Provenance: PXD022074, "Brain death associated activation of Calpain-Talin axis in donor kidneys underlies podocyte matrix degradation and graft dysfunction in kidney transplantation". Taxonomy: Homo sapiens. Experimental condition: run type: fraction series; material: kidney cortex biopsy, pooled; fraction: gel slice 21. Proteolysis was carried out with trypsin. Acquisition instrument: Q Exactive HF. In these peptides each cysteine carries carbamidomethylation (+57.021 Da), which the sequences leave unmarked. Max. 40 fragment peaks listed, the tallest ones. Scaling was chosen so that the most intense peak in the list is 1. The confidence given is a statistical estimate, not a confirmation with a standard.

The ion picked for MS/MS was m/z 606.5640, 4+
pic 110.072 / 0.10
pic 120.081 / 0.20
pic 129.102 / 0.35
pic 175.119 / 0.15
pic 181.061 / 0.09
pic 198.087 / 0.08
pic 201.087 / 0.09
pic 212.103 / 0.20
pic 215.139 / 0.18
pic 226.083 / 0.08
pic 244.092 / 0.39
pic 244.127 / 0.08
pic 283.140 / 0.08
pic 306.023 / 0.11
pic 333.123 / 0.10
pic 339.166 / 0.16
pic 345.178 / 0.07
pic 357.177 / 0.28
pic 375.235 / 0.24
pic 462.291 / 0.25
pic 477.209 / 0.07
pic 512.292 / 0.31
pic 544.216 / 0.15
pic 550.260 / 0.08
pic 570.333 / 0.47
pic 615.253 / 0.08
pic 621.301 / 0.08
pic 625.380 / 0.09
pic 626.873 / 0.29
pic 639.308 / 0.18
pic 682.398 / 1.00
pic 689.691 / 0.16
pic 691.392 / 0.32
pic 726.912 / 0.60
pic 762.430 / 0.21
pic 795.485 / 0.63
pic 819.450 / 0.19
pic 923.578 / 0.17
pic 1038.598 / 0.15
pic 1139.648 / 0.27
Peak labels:
| m/z | ion |
|---|---|
| 175.119 | y1+ |
| 375.235 | y3+ |
| 512.292 | y4+ |
| 625.380 | y5+ |
| 682.398 | y6+ |
| 795.485 | y7+ |
| 923.578 | y8+ |
| 462.291 | y8++ |
| 1038.598 | y9+ |
| 1139.648 | y10+ |
| 570.333 | y10++ |
| 626.873 | y11++ |
| 691.392 | y12++ |
| 726.912 | y13++ |
| 762.430 | y14++ |
| 819.450 | y15++ |
| 689.691 | y19+++ |
| 244.092 | b2+ |
| 357.177 | b3+ |
| 639.308 | b6+ |
| 226.083 | b2-H2O+ |
| 339.166 | b3-H2O+ |
| 550.260 | b5-H2O+ |
| 621.301 | b6-H2O+ |
| 201.087 | int AE |
| 212.103 | int PN |
| 215.139 | int IT |
| 244.127 | int DK |
| 283.140 | int PNA |
| 333.123 | int NAM(ox) |
| 345.178 | int TDK |
| 544.216 | int PNAM(ox)N |
| 615.253 | int PNAM(ox)NA |
| 110.072 | immonium H |
Possible sequences:
1. QDLPNAM(ox)NAAEITDKLGLHSLR | 0.99
PTMs: oxidation on M7
Formula: C102H171N31O35S
Monoisotopic mass: 2422.2275 Da
Mass error: -0.2 ppm
Share of listed intensity explained: 90%
Bond coverage: 17 of 21